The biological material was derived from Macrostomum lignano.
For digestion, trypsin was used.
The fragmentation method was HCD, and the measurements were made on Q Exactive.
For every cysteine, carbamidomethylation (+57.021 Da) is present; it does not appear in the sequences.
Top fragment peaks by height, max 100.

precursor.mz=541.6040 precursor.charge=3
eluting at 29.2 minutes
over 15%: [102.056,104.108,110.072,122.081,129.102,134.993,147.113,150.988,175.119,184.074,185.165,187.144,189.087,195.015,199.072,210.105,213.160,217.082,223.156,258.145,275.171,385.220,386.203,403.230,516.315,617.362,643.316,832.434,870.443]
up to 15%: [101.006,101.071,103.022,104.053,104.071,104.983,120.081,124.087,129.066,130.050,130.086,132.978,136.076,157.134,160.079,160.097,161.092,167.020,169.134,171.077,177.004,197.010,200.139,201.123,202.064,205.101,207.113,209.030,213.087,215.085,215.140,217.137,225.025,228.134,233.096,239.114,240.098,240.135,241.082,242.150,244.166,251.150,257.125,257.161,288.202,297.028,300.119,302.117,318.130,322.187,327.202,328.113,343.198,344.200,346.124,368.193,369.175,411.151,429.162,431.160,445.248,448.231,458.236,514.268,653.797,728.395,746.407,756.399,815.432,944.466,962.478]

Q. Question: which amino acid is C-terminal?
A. Lysine, K.

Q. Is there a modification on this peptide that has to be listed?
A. Nope.

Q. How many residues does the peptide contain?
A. A total of 14 residues.

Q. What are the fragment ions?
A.
ion	m/z
imm. Q	101.071
imm. E	102.056
imm. M	104.053
y1-H2O	129.102
y1-NH3	130.086
y1	147.113
a2	185.165
b2	213.160
y2-H2O	257.161
y2-NH3	258.145
y2	275.171
internal TSE-H2O	300.119
internal TSE	318.130
internal SEE-H2O	328.113
internal TIQ	343.198
b3	344.200
internal SEE	346.124
y3-H2O	385.220
y3-NH3	386.203
y3	403.230
b4	445.248
b5-H2O	514.268
y4	516.315
y5	617.362
b6-H2O	643.316
y6-H2O	728.395
y6	746.407
y7-H2O	815.432
y8-H2O	944.466
y8	962.478

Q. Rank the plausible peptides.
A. {"VIMTSEESETIQQK": "secure, 99%"}

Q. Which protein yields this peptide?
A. VWFD domain-containing protein (A0A1I8H5S9), residues 1515 to 1528 (shared; other genes: 3).

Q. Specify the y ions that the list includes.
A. y1, y2, y3, y4, y5, y6 and y8.